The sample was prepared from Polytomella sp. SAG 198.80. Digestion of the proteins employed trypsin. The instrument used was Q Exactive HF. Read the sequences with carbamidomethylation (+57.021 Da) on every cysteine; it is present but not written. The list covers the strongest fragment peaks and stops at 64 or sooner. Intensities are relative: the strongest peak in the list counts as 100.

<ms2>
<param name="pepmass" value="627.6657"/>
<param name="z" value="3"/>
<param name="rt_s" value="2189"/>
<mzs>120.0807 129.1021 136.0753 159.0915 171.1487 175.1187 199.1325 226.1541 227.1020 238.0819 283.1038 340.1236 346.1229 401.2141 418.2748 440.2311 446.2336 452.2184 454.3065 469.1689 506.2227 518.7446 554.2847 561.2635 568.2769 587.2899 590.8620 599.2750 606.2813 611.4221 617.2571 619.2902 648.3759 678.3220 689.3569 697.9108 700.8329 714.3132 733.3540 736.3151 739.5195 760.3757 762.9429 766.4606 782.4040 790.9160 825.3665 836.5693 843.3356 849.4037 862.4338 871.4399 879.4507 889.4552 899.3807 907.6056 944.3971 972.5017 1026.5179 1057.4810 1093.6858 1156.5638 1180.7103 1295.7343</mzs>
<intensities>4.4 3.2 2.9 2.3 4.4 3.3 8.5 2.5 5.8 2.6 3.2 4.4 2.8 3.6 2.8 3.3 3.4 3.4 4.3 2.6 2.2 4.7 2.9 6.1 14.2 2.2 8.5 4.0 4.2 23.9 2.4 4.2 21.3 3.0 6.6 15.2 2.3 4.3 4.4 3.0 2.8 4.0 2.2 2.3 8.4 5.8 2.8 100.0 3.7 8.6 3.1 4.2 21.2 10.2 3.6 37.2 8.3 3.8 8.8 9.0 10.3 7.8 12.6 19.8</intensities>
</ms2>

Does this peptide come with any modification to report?
Modifications to report: none.

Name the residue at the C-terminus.
R, that is, arginine.

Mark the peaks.
  175.1187 y1
  611.4221 y5
  739.5195 y6
  836.5693 y7
  907.6056 y8
  454.3065 y8(2+)
  1093.6858 y9
  1180.7103 y10
  590.8620 y10(2+)
  1295.7343 y11
  648.3759 y11(2+)
  697.9108 y12(2+)
  283.1038 b4-18
  340.1236 b5-18
  469.1689 b6-18
  226.1541 internal-PK
  159.0915 immonium W

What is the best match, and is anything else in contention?
EGGGGEVDSWAPKPLLLR
Estimated confidence: 99%

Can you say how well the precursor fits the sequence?
The m/z should be 627.6670 in theory, so the error is -2.1 ppm.

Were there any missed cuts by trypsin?
It has none.

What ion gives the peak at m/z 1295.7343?
m/z 1295.7343 = y11; the last 11 residues (DSWAPKPLLLR), charge 1+.

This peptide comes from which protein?
tRNA synthetases class I catalytic domain-containing protein (PPAR00522_LOCUS7751, A0A7S0UX92, Polytomella parva), residues 1080 to 1097 (other genes whose proteins hold it: 1).